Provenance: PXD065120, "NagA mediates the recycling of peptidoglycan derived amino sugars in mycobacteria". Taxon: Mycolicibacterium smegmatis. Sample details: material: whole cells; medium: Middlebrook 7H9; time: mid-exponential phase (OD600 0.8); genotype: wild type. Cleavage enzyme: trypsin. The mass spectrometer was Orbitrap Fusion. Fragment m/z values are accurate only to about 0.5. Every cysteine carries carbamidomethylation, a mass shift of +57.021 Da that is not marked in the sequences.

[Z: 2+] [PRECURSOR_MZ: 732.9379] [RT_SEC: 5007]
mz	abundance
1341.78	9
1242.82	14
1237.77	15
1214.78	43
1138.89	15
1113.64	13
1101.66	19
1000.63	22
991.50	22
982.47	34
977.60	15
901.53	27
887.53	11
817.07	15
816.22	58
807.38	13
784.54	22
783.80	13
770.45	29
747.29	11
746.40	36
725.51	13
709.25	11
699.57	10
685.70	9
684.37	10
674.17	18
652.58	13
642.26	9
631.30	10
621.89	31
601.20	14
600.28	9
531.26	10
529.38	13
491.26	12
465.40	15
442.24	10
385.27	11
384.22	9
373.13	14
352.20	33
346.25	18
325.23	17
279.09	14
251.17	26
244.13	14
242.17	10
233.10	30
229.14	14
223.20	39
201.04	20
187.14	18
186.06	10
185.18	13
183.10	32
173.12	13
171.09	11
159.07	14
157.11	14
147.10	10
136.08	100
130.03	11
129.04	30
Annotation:
887.53,y7
1000.63,y8
1101.66,y9
1214.78,y10
251.17,b2
465.40,b4
157.11,y1-H2O
384.22,y3-NH3
684.37,y6-NH3
233.10,b2-H2O
346.25,b3-H2O
746.40,b6-H2O
223.20,a2
159.07,immonium W
747.29,b6-H2O 13C
Best match: HILTLWQTALIR [90%]
PTMs: none
Molecular formula: C69H113N19O16
Theoretical neutral mass: 1463.8613 Da
Precursor mass error: -0.0 ppm
Explained intensity: 26%
Bond coverage: 4 of 11
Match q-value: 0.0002
Protein match: Phosphoenolpyruvate carboxylase (ppc, A0QWX4)
Residues: 204-215
Organism: Mycolicibacterium smegmatis
Observed mass: 1463.861 Da
Residues whose order the peaks leave open: H1-I2, W6-R12